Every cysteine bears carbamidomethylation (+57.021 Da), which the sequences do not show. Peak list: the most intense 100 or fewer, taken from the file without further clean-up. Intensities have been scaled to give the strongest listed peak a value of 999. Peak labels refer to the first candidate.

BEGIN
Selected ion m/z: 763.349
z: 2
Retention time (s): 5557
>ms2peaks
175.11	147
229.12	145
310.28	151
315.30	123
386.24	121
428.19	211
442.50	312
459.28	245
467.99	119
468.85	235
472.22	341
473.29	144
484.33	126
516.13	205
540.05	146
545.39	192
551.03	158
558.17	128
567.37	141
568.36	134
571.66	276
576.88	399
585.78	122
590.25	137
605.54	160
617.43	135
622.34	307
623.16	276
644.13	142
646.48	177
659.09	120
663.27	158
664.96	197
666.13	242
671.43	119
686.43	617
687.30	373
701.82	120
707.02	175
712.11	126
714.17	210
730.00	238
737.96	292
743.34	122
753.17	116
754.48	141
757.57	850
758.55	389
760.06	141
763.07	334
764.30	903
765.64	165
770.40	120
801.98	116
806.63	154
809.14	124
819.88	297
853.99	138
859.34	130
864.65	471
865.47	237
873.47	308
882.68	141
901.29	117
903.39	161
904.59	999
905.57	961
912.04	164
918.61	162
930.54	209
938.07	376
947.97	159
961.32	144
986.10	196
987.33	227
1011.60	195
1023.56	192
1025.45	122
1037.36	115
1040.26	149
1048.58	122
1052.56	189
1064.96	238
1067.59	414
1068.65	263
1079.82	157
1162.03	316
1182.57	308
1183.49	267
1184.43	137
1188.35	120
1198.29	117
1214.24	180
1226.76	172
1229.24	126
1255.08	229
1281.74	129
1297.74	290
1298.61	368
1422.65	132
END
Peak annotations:
- 175.11: y1
- 472.22: y4
- 686.43: y6
- 757.57: y7
- 904.59: y8
- 1067.59: y9
- 1182.57: y10
- 1297.74: y11
- 229.12: b2
- 459.28: b4
- 622.34: b5
- 754.48: parent-H2O 2+
- 473.29: y4 M+1
- 758.55: y7 M+1
- 1068.65: y9 M+1
- 1183.49: y10 M+1
Candidate peptides:
* NNDDYFADVSPLR (confidence 99%)
Elemental formula: C66H96N18O24 | Calculated mass: 1524.6845 Da | Bonds covered: 8 of 12 | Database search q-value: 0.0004 | From protein: Lysine-rich nucleolar protein 1 (KNOP1, Q1ED39) | Location: 33-45 | Organism: Homo sapiens | Precursor neutral mass: 1524.683 Da | Residues whose order the peaks leave open: D8-V9, S10-L12

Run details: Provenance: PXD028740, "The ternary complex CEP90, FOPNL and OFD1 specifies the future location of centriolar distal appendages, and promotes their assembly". Species of origin: Homo sapiens. Sample conditions: strain: HEK293 Flp-In T-REx; material: centrosome-nucleus complexes; extract: streptavidin pull-down (BioID). Cleaved with trypsin. Spectra were recorded on Orbitrap Fusion using CID fragmentation. Expect fragment mass errors of up to 0.5 m/z.